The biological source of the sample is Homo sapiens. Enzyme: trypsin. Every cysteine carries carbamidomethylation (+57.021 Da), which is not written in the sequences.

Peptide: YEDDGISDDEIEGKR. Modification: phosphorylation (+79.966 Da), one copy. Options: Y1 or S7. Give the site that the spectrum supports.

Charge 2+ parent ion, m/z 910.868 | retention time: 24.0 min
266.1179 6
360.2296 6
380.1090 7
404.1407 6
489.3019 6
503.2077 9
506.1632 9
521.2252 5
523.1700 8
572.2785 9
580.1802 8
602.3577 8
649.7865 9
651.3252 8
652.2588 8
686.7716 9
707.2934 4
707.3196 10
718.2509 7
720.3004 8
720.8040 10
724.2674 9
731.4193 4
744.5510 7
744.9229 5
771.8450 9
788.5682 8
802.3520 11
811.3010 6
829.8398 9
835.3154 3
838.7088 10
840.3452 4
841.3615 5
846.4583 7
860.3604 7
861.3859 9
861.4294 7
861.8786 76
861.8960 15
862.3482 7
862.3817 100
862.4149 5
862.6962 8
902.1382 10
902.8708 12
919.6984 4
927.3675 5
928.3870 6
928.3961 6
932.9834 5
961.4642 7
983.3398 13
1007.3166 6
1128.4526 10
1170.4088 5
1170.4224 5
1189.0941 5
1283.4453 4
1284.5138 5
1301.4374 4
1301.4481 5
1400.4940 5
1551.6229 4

Compatible with b5 at 580.1802, y11++ at 649.7865 and y9 at 1128.4526: S7. Not compatible: Y1. Position of the modification: S7. Written out: YEDDGIS[+79.9663]DDEIEGKR.

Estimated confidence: high
Annotated peaks:
360.23  y3
602.36  y5
961.46  y8
1128.45  y9
649.79  y11++
707.29  y12++
523.17  b4
580.18  b5
572.28  y10-H3PO4++
861.88  precursor-H3PO4++
862.38  precursor-H3PO4++ M+1